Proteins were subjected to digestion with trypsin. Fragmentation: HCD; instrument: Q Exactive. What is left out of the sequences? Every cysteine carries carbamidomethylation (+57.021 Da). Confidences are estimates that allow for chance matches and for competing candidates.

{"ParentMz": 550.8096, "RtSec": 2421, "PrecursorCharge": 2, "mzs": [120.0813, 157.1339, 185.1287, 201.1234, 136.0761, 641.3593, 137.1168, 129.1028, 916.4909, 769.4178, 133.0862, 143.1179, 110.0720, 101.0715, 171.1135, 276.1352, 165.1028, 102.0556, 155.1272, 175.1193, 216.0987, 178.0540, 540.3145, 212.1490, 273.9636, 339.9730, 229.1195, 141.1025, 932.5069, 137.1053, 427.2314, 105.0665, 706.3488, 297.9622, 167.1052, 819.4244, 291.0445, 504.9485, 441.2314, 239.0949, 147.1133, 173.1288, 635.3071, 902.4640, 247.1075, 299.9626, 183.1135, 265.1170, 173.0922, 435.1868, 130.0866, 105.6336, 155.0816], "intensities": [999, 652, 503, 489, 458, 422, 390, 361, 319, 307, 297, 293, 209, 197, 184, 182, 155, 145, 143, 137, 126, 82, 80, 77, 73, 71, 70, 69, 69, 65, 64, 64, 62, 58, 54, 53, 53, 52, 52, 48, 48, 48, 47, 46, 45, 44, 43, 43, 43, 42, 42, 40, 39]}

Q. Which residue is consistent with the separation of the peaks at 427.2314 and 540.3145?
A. A difference of 113.0831 is observed; it matches leucine or isoleucine (L/I), residue mass 113.0841.

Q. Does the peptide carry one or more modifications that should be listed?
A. The answer is yes: a heavy SILAC label on R9.

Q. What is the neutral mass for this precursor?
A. Neutral mass = 2 × (m/z − 1.00728) = 1099.605 Da.

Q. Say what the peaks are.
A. y3+ (427.2314), y4+ (540.3145), y5+ (641.3593), y6+ (769.4178), b2+ (185.1287), b8+ (916.4909), a2+ (157.1339), immonium Q (101.0715), immonium F (120.0813)

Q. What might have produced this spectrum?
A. AIFQTIQNR[Label:13C(6)15N(4)]
Posterior probability: 0.99

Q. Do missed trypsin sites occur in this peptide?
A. It has none.

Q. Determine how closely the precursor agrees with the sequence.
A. Theory gives m/z 550.8080; the error is then +3.0 ppm.